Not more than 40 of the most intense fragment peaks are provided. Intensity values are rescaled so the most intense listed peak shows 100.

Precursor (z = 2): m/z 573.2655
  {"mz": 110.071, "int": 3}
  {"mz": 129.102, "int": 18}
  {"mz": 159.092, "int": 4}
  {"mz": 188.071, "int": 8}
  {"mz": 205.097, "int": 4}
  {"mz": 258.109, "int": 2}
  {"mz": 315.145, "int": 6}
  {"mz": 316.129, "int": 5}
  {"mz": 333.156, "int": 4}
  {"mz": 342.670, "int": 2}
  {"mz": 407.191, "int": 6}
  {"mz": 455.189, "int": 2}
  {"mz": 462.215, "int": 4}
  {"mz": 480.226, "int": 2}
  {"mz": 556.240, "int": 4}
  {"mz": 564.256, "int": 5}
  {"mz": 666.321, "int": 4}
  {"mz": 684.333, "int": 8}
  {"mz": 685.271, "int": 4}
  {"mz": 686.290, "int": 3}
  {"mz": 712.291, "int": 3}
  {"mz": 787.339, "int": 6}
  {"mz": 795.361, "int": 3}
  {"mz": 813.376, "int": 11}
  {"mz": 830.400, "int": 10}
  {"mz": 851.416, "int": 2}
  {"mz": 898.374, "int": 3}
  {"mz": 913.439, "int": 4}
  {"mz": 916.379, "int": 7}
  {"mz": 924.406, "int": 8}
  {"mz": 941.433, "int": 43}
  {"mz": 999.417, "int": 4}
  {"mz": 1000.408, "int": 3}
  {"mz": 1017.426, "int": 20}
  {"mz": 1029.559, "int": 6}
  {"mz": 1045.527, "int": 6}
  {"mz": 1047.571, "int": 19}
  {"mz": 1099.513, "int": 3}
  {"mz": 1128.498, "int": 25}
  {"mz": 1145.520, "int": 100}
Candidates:
1) KTETSHEQW, 99%
Modifications: none; Molecular formula: C49H72N14O18; Calculated monoisotopic mass: 1144.5149 Da; Error: +1.3 ppm; Share of listed intensity explained: 71%; Stretches of unproven order: S5-H6
Peaks accounted for:
110.071: Imm-H
159.092: Imm-W
205.097: y1
258.109: internal-EQ
315.145: y2-H2O
316.129: y2-NH3
333.156: y2
342.670: b6 2+
407.191: b7 2+
455.189: internal-ETSH
462.215: b8-H2O 2+
564.256: p-H2O 2+
666.321: b6-H2O
684.333: b6
686.290: y5
787.339: y6
795.361: b7-H2O
813.376: b7
898.374: y7-H2O
913.439: a8
916.379: y7
924.406: b8-NH3
941.433: b8
999.417: y8-H2O
1000.408: y8-NH3
1017.426: y8
1145.520: p

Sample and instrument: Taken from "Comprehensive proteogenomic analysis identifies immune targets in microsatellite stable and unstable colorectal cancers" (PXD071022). Taxonomy: Homo sapiens. Recorded for this sample: material: primary tumor tissue (colon); clinical group: colorectal adenocarcinoma; extract: HLA class I peptides (W6/32 immunoprecipitation). No protease was added before measurement. Spectra were acquired on Orbitrap Ascend.